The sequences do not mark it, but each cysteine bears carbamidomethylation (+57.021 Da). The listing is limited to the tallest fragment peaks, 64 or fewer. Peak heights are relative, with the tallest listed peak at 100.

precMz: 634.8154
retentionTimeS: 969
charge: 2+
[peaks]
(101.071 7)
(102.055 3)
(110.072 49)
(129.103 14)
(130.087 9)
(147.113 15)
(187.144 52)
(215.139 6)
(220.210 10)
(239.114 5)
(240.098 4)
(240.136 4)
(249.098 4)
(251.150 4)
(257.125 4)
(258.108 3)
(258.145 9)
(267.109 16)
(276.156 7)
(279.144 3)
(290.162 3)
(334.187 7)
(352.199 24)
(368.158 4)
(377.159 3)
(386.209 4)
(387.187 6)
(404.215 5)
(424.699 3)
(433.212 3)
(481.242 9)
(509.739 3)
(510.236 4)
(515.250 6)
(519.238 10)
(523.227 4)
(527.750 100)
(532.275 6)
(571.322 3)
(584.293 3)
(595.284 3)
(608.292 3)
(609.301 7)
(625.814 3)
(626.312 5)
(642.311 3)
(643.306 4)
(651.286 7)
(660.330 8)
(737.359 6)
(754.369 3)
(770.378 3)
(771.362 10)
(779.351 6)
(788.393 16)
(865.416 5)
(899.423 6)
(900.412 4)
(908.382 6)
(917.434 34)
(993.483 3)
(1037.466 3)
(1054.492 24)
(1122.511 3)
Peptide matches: {"TIHEQQQQEK": "99%"}
Theoretical neutral mass: 1267.6157 Da
Protein match: Rasputin (rin, Q9NH72)
Location: 362-371
Neutral mass: 1267.616 Da
Residues whose order the peaks leave open: none
Fragment matches:
immonium Q 101.071
immonium E 102.055
immonium H 110.072
y1-H2O 129.103
y1-NH3 130.087
y1 147.113
a2 187.144
b2 215.139
int(HE-CO) 239.114
int(EQ-H2O) 240.098
int(HE-H2O) 249.098
int(IH) 251.150
int(QQ) 257.125
int(EQ) 258.108
y2-H2O 258.145
int(HE) 267.109
y2 276.156
b3-H2O 334.187
b3 352.199
y3-NH3 387.187
y3 404.215
b7-NH3++ 424.699
b7++ 433.212
b4 481.242
y4-NH3 515.250
y8-NH3++ 519.238
int(HEQQ) 523.227
y8++ 527.750
y4 532.275
y9++ 584.293
b5 609.301
p-H2O++ 625.814
p-H2O++ isotope 626.312
y5-NH3 643.306
y5 660.330
b6 737.359
y6-H2O 770.378
y6-NH3 771.362
y6 788.393
b7 865.416
y7-H2O 899.423
y7-NH3 900.412
y7 917.434
b8 993.483
y8-NH3 1037.466
y8 1054.492
b9 1122.511

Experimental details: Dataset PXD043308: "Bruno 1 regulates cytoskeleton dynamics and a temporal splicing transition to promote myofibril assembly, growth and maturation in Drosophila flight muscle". Species of origin: Drosophila melanogaster. Sample details: material: flight muscle. Proteolysis: trypsin. Precursors were fragmented using HCD; instrument: Q Exactive HF.